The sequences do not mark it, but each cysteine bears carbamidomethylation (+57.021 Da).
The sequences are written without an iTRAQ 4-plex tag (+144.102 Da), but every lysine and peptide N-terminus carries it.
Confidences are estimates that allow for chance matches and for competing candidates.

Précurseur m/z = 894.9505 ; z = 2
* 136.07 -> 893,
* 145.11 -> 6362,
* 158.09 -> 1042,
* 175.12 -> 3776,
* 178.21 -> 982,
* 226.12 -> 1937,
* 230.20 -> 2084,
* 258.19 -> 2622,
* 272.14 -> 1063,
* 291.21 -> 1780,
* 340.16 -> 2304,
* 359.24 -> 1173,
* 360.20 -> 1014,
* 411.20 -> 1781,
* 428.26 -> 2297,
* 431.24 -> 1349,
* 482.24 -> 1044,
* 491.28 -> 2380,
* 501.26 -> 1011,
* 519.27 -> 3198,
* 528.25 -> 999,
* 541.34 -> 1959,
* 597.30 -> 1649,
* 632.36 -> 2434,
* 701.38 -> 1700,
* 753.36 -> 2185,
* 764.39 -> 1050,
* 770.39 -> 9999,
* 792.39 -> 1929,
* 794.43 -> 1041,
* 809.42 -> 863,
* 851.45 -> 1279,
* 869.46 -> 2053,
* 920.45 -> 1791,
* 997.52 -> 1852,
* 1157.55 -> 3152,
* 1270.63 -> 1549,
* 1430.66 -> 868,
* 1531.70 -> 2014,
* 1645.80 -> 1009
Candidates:
  ITCLCQVPQNAANR - confident, 99%
Modifications: only the fixed ones; Chemical formula: C70[13C]3H125N24[15N]O23S2; Calculated mass: 1787.8893 Da; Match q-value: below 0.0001; Taxon: Mus musculus; Order not fixed by the main ion series: P8-N10, A12-N13
Peaks accounted for:
m/z 145.11: tag ion
m/z 158.09: y(1)-17
m/z 175.12: y(1)
m/z 226.12: internal PQ
m/z 230.20: a(1)
m/z 258.19: b(1)
m/z 272.14: y(2)-17
m/z 340.16: internal PQN
m/z 359.24: b(2)
m/z 360.20: y(3)
m/z 411.20: internal PQNA
m/z 431.24: y(4)
m/z 482.24: internal PQNAA
m/z 491.28: a(3)
m/z 501.26: b(3)-18
m/z 519.27: b(3)
m/z 528.25: y(5)-17
m/z 632.36: b(4)
m/z 753.36: y(7)-17
m/z 764.39: a(5)
m/z 770.39: y(7)
m/z 792.39: b(5)
m/z 869.46: y(8)
m/z 920.45: b(6)
m/z 997.52: y(9)
m/z 1157.55: y(10)
m/z 1270.63: y(11)
m/z 1430.66: y(12)
m/z 1531.70: y(13)

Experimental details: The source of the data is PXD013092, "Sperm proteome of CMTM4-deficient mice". The sample material stems from Mus musculus. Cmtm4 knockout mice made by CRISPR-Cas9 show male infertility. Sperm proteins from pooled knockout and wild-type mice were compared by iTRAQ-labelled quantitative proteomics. The sample: material: sperm; itraq mix: Cmtm4 knockout and wild type. Digestion: trypsin. The instrument in this experiment was Q Exactive.